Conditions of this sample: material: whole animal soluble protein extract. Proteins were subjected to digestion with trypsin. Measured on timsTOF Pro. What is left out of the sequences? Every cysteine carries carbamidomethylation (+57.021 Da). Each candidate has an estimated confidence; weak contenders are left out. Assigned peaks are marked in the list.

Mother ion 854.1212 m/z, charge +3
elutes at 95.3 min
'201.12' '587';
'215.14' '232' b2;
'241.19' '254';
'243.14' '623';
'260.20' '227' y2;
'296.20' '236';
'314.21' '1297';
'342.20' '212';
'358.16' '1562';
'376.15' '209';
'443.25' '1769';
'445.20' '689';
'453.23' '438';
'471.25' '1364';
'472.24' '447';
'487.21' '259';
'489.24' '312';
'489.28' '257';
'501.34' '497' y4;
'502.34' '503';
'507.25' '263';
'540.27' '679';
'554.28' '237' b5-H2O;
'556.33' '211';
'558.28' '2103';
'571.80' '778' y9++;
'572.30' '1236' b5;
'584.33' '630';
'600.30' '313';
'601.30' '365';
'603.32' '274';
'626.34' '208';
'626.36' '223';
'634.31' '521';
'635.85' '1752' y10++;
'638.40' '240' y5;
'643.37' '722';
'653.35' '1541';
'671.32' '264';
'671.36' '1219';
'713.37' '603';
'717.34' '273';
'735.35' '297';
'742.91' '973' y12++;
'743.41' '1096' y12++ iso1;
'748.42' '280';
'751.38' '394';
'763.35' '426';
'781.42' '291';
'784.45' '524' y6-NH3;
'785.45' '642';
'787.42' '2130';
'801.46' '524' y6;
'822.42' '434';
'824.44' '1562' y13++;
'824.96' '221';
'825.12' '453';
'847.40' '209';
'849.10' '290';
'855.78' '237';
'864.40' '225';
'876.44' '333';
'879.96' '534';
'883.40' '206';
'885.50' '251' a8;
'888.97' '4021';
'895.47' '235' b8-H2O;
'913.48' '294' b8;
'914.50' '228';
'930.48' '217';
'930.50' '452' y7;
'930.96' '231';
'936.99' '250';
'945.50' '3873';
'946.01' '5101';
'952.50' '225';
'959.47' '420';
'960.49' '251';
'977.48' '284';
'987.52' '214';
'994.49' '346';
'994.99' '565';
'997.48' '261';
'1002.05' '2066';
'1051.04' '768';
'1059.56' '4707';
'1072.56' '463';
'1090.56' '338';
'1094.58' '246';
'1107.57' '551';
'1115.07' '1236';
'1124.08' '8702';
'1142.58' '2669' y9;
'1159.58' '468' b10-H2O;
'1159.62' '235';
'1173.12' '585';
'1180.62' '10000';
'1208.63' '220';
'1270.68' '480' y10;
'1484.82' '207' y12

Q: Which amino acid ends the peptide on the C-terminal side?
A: Lysine, i.e. K.

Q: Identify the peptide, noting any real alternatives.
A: TIIEDLIDYTLKPDEYHQLLK - strong; or TIIDELIDYTLKPDEYHQLLK - very weak
The order of two neighbouring residues is in doubt.

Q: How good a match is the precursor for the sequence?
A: Using the theoretical m/z of 854.1230, one obtains an error of -2.1 ppm.